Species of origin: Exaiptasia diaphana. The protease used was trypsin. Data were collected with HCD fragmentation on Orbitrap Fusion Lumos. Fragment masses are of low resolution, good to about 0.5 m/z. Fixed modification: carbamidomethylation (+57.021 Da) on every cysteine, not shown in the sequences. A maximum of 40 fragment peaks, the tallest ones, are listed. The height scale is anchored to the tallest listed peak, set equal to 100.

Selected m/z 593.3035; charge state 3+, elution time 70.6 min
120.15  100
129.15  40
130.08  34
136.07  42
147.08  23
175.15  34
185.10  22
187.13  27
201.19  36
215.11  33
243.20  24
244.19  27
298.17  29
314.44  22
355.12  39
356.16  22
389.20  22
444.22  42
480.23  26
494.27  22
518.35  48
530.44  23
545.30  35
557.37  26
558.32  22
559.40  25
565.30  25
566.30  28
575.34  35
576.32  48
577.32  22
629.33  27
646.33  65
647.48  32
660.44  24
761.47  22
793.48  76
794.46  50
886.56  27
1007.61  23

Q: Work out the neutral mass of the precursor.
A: Take the m/z, subtract 1.00728, multiply what remains by 3, and you get 1776.889 Da.

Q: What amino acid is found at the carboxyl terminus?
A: It is arginine (R).

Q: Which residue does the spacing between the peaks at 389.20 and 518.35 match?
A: Between the peaks lies a gap of 129.15, matching glutamate (E), for which the residue mass is 129.04.

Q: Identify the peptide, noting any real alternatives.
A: ELAESIQDVFQETLR [0.99]

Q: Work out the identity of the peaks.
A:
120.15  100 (immonium F)
129.15  40 (unassigned)
130.08  34 (unassigned)
136.07  42 (unassigned)
147.08  23 (unassigned)
175.15  34 (y1)
185.10  22 (unassigned)
187.13  27 (unassigned)
201.19  36 (unassigned)
215.11  33 (a2)
243.20  24 (b2)
244.19  27 (unassigned)
298.17  29 (unassigned)
314.44  22 (unassigned)
355.12  39 (unassigned)
356.16  22 (unassigned)
389.20  22 (y3)
444.22  42 (unassigned)
480.23  26 (unassigned)
494.27  22 (unassigned)
518.35  48 (y4)
530.44  23 (b5)
545.30  35 (unassigned)
557.37  26 (unassigned)
558.32  22 (unassigned)
559.40  25 (y9-H2O 2+)
565.30  25 (unassigned)
566.30  28 (unassigned)
575.34  35 (unassigned)
576.32  48 (unassigned)
577.32  22 (unassigned)
629.33  27 (y5-NH3)
646.33  65 (y5)
647.48  32 (y5 isotope)
660.44  24 (unassigned)
761.47  22 (unassigned)
793.48  76 (y6)
794.46  50 (y6 isotope)
886.56  27 (b8)
1007.61  23 (y8)

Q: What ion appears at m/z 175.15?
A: The m/z 175.15 peak is y1, meaning the last residue (R), charge 1+.

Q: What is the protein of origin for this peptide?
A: Endothelin-converting enzyme 1 (A0A913X0Z7), residues 461 to 475; the same sequence is also encoded elsewhere (other genes: 1).